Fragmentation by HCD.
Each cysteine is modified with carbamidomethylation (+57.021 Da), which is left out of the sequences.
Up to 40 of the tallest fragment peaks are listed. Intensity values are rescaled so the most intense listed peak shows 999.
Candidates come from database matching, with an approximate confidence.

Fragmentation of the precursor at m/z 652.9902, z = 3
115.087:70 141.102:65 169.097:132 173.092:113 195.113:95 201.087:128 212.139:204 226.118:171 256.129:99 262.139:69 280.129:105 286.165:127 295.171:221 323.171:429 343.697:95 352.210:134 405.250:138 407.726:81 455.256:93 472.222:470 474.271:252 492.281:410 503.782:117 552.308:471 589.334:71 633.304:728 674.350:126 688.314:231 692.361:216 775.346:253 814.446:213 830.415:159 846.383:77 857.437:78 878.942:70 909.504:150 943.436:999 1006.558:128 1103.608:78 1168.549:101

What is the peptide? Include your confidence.
EAPPPLSPPQPASPAEEDK (confidence 99%)

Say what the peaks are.
141.10 int AP-CO
169.10 int AP
173.09 a2
195.11 int PP
201.09 b2
226.12 int PQ
256.13 int PAS
262.14 y2
280.13 b3-H2O
323.17 int PPQ
405.25 int PPPL
472.22 y9(2+)
492.28 int PPPLS
589.33 int PPPLSP
633.30 y12(2+)
674.35 b7-H2O
688.31 y6
692.36 b7
775.35 y7
830.42 y16(2+)
846.38 y8
878.94 y17(2+)
943.44 y9
1168.55 y11

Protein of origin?
Glucosidase 2 subunit beta (PRKCSH, P14314), residues 337 to 355.

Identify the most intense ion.
m/z 943.436 corresponds to y9, i.e. the last 9 residues (PASPAEEDK), charge 1+.

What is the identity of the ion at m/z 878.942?
m/z 878.942 is y17(2+): the last 17 residues (PPPLSPPQPASPAEEDK), charge 2+.

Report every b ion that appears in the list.
b2 and b7.